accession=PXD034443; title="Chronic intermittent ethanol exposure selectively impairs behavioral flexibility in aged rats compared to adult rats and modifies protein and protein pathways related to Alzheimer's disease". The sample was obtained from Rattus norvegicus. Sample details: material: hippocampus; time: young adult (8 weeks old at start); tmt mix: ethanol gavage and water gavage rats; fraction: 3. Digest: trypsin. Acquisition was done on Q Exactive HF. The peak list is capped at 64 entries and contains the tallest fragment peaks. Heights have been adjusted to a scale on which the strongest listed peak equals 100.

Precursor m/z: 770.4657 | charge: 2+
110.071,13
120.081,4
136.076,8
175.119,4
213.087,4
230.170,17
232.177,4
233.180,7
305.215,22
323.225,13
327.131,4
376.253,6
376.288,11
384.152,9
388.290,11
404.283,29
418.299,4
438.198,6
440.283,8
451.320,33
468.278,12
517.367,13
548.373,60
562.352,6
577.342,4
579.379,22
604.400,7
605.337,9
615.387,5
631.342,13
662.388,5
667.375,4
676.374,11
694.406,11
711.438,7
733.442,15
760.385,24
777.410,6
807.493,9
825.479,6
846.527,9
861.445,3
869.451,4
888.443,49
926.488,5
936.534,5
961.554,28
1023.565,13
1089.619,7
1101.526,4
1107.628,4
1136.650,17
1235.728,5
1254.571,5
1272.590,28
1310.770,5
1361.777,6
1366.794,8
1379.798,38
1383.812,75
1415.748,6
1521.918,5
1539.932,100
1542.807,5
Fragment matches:
m/z 451.320: y1
m/z 579.379: y2
m/z 694.406: y3
m/z 807.493: y4
m/z 936.534: y5
m/z 1023.565: y6
m/z 1136.650: y7
m/z 404.283: b1
m/z 517.367: b2
m/z 604.400: b3
m/z 733.442: b4
m/z 846.527: b5
m/z 961.554: b6
m/z 1089.619: b7
m/z 562.352: y2-NH3
m/z 376.288: a1
m/z 1539.932: p
m/z 305.215: tag ion
Candidates:
- (tmtpro)-VLSELDQK(tmtpro) | very high
Mods: a TMTpro tag on the N-terminus and a TMTpro tag on K8; Elemental formula: C56[13C]14H120N12[15N]4O21; Monoisotopic mass: 1538.9165 Da; Explained intensity: 40%; Backbone bonds with an ion: 7 of 7; Source protein: Tyrosine-protein phosphatase non-receptor type 23 (Ptpn23, O88902); Protein positions: 470-477; Taxon: Rattus norvegicus; Neutral mass: 1538.917 Da